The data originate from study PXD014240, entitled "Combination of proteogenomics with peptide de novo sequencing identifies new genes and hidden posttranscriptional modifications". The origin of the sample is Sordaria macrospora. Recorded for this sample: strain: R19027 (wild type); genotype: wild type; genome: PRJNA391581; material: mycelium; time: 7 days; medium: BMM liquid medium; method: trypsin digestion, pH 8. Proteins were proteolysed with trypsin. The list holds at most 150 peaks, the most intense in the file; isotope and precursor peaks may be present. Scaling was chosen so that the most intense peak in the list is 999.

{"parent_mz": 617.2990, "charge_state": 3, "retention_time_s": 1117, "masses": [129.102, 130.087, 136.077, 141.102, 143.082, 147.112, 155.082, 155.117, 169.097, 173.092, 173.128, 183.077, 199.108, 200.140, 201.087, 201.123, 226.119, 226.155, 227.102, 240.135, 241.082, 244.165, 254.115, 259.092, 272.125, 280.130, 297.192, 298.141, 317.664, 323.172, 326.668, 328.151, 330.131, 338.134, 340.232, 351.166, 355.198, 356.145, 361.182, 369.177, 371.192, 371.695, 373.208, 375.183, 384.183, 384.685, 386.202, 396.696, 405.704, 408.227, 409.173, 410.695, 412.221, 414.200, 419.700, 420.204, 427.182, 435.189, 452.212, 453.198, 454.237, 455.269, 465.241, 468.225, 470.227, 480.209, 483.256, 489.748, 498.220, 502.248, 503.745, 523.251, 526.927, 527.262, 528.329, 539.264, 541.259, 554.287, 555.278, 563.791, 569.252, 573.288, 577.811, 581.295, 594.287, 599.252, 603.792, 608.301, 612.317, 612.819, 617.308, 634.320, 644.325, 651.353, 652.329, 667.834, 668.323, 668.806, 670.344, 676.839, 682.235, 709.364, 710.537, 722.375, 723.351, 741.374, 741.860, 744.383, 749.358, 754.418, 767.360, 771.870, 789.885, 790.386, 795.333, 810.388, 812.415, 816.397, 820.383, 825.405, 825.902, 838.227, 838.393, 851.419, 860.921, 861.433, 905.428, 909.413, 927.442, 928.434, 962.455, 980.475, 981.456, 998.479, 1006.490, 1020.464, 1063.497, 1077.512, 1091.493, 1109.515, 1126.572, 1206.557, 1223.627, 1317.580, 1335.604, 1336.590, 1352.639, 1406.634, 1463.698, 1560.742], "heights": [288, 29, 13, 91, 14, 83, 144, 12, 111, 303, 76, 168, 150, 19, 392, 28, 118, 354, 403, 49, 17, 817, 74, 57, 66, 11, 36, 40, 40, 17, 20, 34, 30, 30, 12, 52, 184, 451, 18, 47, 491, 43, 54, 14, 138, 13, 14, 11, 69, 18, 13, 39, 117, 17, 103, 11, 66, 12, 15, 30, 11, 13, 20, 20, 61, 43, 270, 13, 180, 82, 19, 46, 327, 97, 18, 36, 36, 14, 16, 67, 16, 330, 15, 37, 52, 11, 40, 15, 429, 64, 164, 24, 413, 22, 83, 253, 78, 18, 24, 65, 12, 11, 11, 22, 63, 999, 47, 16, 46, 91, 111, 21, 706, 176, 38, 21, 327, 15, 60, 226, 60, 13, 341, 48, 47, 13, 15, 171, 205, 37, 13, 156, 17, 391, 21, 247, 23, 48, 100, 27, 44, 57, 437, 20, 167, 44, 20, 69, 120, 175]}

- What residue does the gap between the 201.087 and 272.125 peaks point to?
  A gap of 71.038 fits alanine (A), residue mass 71.037.

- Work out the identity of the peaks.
    147.112 y1 +K
  244.165 y2 +P
  373.208 y3 +E
  502.248 y4 +E
  573.288 y5 +A
  644.325 y6 +A
  741.374 y7 +P
  371.192 y7^2
  812.415 y8 +A
  927.442 y9 +D
  998.479 y10 +A
  1126.572 y11 +K
  563.791 y11^2
  1223.627 y12 +P
  612.317 y12^2
  676.839 y13^2 +E
  789.885 y15^2 +PE
  526.927 y15^3
  825.405 y16^2 +A
  860.921 y17^2 +A
  201.087 b2 +EA
  272.125 b3 +A
  369.177 b4 +P
  498.220 b5 +E
  1109.515 b11
  1206.557 b12 +P
  603.792 b12^2
  129.102 y1-18
  130.087 y1-17
  226.155 y2-18
  355.198 y3-18
  555.278 y5-18
  980.475 y10-18
  981.456 y10-17
  667.834 y13-18^2
  668.323 y13-17^2
  1463.698 y14-18
  1560.742 y15-18
  816.397 y16-18^2
  183.077 b2-18
  254.115 b3-18
  351.166 b4-18
  480.209 b5-18
  905.428 b9-18
  1020.464 b10-18
  1091.493 b11-18
  173.092 a2
  470.227 a5
  141.102 AP-28 internal
  143.082 AA internal
  169.097 AP internal
  199.108 PE-28 internal
  200.140 KA internal
  227.102 PE internal
  240.135 AAP internal
  241.082 EE-18 internal
  259.092 EE internal
  280.130 APE-18 internal
  297.192 PKA internal
  298.141 APE internal
  330.131 AEE internal
  338.134 PEE-18 internal
  356.145 PEE internal
  386.202 KADA internal
  412.221 PKAD internal
  427.182 APEE internal
  453.198 PEEP internal
  483.256 PKADA internal
  581.295 PEEPK internal
  652.329 PEEPKA internal
  371.695 y7^2 13C
  527.262 y15^3 13C
  612.819 y12^2 13C
  790.386 y15^2 13C
  825.902 y16^2 13C

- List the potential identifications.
  1) EAAPEEPKADAPAAEEPK, probability 0.99